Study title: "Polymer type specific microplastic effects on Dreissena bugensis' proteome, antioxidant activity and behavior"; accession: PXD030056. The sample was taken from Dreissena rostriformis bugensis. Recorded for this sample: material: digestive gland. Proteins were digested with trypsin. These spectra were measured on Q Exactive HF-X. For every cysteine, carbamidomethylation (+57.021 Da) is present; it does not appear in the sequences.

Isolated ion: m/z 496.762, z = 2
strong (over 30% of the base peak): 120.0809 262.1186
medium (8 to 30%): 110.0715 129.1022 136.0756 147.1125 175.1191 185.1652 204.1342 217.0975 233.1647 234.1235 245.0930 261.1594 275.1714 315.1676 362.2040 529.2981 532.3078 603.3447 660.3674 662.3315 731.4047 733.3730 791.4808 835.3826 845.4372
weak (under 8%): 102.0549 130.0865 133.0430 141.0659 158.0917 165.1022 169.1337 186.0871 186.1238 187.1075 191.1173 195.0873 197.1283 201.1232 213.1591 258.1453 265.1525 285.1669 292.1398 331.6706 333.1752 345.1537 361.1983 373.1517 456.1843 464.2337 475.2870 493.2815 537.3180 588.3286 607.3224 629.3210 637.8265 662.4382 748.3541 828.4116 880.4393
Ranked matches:
#1 FNAGAGLSAGK | 99%
Modifications: none; Theoretical neutral mass: 991.5087 Da; Explained intensity: 51%; Residues the ladder does not order: F1-N2
Peak identities: 120.0809 immonium F | 129.1022 y1-H2O | 130.0865 y1-NH3 | 147.1125 y1 | 158.0917 internal NA-CO | 186.0871 internal NA | 186.1238 y2-H2O | 187.1075 y2-NH3 | 201.1232 internal LS | 204.1342 y2 | 234.1235 a2 | 245.0930 b2-NH3 | 258.1453 y3-NH3 | 262.1186 b2 | 275.1714 y3 | 362.2040 y4 | 373.1517 b4-NH3 | 475.2870 y5 | 532.3078 y6 | 603.3447 y7 | 660.3674 y8 | 731.4047 y9